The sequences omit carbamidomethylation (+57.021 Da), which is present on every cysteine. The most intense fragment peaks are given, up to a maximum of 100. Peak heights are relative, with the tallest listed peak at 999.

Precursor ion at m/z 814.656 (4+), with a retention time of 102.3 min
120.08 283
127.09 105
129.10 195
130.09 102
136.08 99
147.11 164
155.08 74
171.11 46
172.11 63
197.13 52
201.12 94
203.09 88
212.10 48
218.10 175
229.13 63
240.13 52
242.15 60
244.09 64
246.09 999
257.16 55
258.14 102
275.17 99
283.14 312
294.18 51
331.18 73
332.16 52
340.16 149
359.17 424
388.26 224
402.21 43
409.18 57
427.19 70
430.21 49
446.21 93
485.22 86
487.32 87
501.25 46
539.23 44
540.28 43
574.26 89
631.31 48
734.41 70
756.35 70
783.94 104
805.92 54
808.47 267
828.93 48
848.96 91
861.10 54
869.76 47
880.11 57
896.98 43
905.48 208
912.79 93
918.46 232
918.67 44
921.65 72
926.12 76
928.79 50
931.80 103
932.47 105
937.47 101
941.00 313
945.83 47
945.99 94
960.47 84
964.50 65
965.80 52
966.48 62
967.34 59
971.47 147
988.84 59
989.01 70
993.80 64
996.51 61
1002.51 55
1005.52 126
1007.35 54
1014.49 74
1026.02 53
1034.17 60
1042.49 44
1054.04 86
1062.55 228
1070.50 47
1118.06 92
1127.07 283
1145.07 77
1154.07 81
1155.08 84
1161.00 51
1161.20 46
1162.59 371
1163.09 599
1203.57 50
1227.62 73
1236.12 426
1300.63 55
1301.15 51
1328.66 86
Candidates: {"[+43.0058]-AMLSGPGQFAENEANEVNFREIPSHVLQK": "85%"}
Mods: carbamylation on the N-terminus
Calculated mass: 3254.5779 Da
Bond coverage: 19 of 28
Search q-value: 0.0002
Protein: Elongin-C (LOC113494207, A0A7E5VIX7)
Residues: 87-115
Protein's organism: Trichoplusia ni
Matched peaks:
120.08 Imm-F
127.09 internal GP-CO
129.10 y1-H2O
130.09 y1-NH3
147.11 y1
155.08 internal GP
201.12 internal LS
212.10 internal GPG
218.10 a2
242.15 internal LQ
244.09 internal EN
246.09 b2
257.16 y2-H2O
258.14 y2-NH3
275.17 y2
283.14 internal PGQ
331.18 a3
332.16 internal MLS
340.16 internal GPGQ
359.17 b3
388.26 y3
430.21 internal PGQF
446.21 b4
485.22 b5-H2O
487.32 y4
501.25 internal PGQFA
734.41 y12++
783.94 y13++
808.47 y7
896.98 y15-NH3++
905.48 y15++
918.46 y24+++
937.47 y25+++
941.00 y16++
966.48 y26+++
996.51 y17-H2O++
1005.52 y17++
1054.04 y18-NH3++
1062.55 y18++
1118.06 y19-H2O++
1127.07 y19++
1154.07 y20-NH3++
1162.59 y20++
1163.09 y20++ isotope
1227.62 y21-NH3++
1236.12 y21++
1328.66 y23++

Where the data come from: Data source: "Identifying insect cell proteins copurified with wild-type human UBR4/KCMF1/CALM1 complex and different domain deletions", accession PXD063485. The sample was sourced from Trichoplusia ni. Experimental condition: strain: High Five cells; material: purified recombinant human UBR4/KCMF1/CALM1 complex with copurified insect proteins; extract: HisTrap affinity and size-exclusion purification. Protein cleavage by trypsin. The measurements used Orbitrap Exploris 480 as the mass spectrometer and HCD for fragmentation.